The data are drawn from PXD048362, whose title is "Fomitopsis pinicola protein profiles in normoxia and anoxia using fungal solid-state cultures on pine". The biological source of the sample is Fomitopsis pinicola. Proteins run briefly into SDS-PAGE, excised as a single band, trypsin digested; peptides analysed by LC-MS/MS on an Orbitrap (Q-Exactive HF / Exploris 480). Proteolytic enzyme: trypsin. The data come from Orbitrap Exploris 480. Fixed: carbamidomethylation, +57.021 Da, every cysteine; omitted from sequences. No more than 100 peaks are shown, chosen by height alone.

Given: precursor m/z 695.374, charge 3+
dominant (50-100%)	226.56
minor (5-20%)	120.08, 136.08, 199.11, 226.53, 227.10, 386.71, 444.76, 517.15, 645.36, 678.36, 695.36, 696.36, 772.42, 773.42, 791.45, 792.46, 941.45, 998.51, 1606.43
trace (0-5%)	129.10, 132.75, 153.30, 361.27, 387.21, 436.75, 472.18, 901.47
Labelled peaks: 386.71 y7²⁺, 444.76 b8²⁺, 678.36 b6, 772.42 y7, 773.42 y7 M+1, 791.45 b7, 792.46 b7 M+1, 901.47 y8, 998.51 y9
Best hit: LLWHGALPPTPEPAQMGLR [0.90]
Calculated mass: 2083.1037 Da | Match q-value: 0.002 | Neutral mass: 2083.100 Da | Order not fixed by the main ion series: L1-A6, P9-T10, P13-R19